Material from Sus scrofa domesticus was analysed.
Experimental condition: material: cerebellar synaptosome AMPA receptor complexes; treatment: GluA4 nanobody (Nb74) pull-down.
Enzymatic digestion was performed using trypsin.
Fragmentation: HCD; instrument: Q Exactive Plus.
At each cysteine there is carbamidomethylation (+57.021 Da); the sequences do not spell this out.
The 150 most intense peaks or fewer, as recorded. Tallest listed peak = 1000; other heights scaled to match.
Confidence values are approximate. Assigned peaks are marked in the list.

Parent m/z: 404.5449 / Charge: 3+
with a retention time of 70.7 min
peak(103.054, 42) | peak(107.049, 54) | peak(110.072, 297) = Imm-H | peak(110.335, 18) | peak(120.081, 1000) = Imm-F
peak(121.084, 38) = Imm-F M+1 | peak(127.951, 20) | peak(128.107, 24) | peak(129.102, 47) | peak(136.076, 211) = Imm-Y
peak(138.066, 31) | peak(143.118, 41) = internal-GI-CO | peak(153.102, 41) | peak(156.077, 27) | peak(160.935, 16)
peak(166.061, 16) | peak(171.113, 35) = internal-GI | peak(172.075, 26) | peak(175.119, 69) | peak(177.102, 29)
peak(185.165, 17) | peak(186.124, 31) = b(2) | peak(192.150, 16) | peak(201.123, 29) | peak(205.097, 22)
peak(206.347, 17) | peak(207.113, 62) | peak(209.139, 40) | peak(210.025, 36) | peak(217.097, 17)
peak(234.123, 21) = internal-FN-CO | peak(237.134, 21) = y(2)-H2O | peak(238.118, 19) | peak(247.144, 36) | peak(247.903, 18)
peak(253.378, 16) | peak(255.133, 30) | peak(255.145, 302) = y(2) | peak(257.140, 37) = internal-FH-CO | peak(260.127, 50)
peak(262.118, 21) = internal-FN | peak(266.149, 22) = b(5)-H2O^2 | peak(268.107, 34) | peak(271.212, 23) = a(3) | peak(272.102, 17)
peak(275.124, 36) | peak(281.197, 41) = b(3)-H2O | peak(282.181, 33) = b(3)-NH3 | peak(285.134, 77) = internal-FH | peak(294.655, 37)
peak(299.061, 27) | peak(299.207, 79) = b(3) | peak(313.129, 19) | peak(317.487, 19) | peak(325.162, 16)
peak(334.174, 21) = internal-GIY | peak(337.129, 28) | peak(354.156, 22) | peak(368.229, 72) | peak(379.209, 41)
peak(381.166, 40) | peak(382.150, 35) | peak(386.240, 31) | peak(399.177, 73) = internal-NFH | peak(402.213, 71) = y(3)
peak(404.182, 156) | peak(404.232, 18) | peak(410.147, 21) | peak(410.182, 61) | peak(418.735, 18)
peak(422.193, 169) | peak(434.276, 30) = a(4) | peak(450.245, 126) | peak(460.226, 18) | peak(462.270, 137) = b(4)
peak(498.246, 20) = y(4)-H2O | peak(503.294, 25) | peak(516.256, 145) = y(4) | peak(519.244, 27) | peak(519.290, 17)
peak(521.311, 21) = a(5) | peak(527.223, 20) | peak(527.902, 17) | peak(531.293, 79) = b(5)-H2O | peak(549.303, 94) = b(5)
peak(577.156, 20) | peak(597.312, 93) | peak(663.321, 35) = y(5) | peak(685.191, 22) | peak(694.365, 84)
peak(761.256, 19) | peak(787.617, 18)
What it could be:
1) KGIYSFNFHV, 99%
PTMs: none
Molecular formula: C59H82N14O14
Monoisotopic mass: 1210.6135 Da
Explained intensity: 57%
Bonds covered: 7 of 9
Species: Sus scrofa
Order not shown by the fragments: K1-G2, H9-V10